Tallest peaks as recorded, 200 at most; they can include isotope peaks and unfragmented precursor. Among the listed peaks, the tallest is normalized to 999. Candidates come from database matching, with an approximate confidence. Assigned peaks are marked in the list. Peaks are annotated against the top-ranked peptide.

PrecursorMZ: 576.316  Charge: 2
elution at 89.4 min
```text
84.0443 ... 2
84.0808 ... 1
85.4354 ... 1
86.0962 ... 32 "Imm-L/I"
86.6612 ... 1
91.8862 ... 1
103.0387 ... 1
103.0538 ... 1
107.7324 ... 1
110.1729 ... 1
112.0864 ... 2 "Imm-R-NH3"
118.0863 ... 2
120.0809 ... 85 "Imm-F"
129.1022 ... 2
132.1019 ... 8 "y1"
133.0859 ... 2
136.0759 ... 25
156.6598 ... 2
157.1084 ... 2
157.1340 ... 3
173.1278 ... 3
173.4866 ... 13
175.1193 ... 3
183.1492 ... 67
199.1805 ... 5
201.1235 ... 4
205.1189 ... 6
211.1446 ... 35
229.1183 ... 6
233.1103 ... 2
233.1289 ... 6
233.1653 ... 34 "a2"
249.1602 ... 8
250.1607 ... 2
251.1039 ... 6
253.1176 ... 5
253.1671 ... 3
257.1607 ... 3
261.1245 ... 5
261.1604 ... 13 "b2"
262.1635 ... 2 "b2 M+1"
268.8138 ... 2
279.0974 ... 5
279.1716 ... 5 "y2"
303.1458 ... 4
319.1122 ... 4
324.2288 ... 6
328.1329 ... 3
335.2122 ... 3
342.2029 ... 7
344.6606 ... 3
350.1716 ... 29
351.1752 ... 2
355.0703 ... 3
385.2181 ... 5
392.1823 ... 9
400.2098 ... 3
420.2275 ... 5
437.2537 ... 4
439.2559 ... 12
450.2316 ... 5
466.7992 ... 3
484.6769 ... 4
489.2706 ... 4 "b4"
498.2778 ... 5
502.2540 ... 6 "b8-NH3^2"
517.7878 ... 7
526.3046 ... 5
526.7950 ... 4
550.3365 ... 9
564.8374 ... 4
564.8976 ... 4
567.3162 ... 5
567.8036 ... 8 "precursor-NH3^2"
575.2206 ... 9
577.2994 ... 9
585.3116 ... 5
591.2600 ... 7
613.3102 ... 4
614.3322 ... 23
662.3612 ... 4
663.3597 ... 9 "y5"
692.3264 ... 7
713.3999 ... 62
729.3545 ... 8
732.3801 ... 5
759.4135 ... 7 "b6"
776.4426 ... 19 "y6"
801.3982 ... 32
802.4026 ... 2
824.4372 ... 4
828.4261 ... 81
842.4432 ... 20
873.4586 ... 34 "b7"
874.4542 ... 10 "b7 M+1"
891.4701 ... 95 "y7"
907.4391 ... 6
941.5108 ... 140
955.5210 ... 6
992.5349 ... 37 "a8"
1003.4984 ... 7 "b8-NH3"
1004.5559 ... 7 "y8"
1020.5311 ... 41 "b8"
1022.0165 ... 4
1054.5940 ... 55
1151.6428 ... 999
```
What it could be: {"FLDLRNNFL": "secure, 99%"}
Formula: C54H82N14O14; Theoretical neutral mass: 1150.6135 Da; Matched intensity: 20%; Taxon: Homo sapiens; Measured neutral mass: 1150.617 Da; Residues the ladder does not order: R5-N6
Likely co-fragmented peptide: PLLDYIYRV (2+), giving 118.0863 y1, 211.1446 b2, 324.2288 b3, 437.2537 y3, 439.2559 b4, 550.3365 y4, 713.3999 y5, 828.4261 y6, 941.5108 y7, 1054.5940 y8

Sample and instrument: This sample is of Homo sapiens origin. Conditions of this sample: run type: fraction series; strain: SK-N-MC expressing HLA-A*02:01; material: cells; health: Ewing sarcoma; treatment: untreated; extract: HLA class I peptides (bb7.2 immunoprecipitation); fraction: 5. Data were acquired on peptides that had not been treated with a protease. The instrument used was Orbitrap Fusion.